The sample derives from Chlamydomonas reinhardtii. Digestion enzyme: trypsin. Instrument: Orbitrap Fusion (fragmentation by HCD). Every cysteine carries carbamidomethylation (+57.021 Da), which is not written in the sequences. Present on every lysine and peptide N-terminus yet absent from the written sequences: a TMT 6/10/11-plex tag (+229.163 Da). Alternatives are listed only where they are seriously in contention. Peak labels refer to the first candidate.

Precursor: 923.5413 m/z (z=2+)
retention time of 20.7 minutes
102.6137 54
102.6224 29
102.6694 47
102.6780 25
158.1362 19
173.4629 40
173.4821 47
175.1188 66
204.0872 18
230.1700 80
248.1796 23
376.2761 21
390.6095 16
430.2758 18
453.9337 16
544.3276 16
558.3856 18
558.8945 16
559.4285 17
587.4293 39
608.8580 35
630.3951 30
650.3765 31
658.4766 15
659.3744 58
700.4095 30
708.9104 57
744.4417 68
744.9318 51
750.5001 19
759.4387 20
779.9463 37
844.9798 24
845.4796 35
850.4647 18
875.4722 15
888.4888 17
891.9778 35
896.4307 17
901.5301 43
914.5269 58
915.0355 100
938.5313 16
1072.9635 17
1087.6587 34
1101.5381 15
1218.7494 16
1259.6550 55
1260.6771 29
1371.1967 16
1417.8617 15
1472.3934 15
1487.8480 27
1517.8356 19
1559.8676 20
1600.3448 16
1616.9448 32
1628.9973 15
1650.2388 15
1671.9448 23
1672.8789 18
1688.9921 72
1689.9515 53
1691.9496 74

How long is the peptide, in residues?
Residues: 13.

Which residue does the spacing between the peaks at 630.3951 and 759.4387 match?
The residue matching the gap of 129.0436 is glutamate (E), residue mass 129.0426.

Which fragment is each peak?
175.1188 is y1, 230.1700 is intact tag, 430.2758 is y4, 544.3276 is b6^2, 559.4285 is a1, 587.4293 is b1, 608.8580 is b7^2, 630.3951 is y6, 650.3765 is b8-18^2, 658.4766 is b2, 659.3744 is b8^2, 708.9104 is b9^2, 744.4417 is b10^2, 759.4387 is y7, 779.9463 is b11^2, 888.4888 is y8, 914.5269 is precursor-18^2, 915.0355 is precursor-17^2, 1087.6587 is b6, 1259.6550 is y12, 1487.8480 is b10, 1671.9448 is b12

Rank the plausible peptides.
{"KASNVEETVAALR": "99%"}